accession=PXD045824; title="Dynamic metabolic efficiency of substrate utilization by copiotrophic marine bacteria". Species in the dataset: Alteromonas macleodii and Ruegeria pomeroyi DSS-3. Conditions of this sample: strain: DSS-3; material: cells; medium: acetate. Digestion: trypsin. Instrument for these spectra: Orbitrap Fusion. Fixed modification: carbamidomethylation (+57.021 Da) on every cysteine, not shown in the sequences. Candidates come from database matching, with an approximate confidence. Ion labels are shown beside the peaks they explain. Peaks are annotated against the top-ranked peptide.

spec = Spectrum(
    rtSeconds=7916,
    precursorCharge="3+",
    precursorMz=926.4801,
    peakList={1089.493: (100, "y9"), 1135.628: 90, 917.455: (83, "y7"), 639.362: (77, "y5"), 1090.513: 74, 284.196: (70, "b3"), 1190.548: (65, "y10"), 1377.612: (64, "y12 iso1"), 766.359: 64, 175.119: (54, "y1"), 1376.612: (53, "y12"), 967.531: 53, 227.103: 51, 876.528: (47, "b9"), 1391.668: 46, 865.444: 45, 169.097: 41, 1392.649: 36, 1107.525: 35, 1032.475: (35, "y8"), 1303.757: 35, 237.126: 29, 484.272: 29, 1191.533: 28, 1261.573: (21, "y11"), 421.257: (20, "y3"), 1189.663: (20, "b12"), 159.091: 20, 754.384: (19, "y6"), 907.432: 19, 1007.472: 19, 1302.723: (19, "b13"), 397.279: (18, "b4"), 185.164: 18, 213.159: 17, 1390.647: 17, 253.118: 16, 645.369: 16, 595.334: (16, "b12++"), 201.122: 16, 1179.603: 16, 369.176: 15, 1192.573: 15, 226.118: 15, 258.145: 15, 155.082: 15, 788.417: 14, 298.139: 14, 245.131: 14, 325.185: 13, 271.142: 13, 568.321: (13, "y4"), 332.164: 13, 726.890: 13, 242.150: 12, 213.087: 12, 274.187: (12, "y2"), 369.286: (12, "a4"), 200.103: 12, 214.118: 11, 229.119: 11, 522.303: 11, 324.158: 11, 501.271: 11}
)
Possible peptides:
1. IGILLTGHAPDTLVDATGDYDAFFVR - 99%
Modified residues: none | Elemental formula: C127H193N31O39 | Precursor mass error: +4.1 ppm | Backbone bonds with an ion: 17 of 25 | Organism: Ruegeria pomeroyi | Order not fixed by the main ion series: I1-I3, L5-A9, P10-T12